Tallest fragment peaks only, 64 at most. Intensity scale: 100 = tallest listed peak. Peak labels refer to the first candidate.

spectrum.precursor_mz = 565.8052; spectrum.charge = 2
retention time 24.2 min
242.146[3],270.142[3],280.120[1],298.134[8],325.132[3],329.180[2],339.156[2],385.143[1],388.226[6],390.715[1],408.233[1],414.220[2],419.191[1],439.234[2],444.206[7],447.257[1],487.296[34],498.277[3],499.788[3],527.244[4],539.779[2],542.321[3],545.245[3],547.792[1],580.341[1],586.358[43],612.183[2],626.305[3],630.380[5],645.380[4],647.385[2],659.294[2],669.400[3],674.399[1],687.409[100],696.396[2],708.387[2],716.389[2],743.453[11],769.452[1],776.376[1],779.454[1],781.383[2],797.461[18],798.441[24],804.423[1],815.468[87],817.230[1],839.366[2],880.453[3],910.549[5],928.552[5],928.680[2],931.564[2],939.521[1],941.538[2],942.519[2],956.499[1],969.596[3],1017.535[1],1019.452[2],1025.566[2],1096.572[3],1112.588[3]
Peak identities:
  388.226 y3 +NVR
  487.296 y4 +V
  586.358 y5 +V
  687.409 y6 +T
  815.468 y7 +Q
  408.233 y7++
  928.552 y8 +L
  444.206 b4
  956.499 b9
  669.400 y6-H2O
  797.461 y7-H2O
  798.441 y7-NH3
  910.549 y8-H2O
  298.134 b3-H2O
  527.244 b5-H2O
  626.305 b6-H2O
  242.146 internal-LQ
  329.180 internal-SLQ
ID: DSLQTVVNVR
Probability: 99%
Alternatives: none in contention
Elemental formula: C47H83N15O17; Mass error: -11.7 ppm; Share of listed intensity explained: 78%; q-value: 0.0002; Protein match: Glucose-6-phosphate 1-epimerase (PDIGIT_LOCUS3579, A0A9W4U8V6); Organism: Periconia digitata; Observed mass: 1129.596 Da; Residues whose order the peaks leave open: D1-S2, N8-V9

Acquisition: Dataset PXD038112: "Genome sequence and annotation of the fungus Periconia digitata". The biological source of the sample is Periconia digitata. Sample details: strain: Y3 (CNCM I-4278); material: mycelium. Proteins were digested with trypsin. Instrument of acquisition: timsTOF Pro.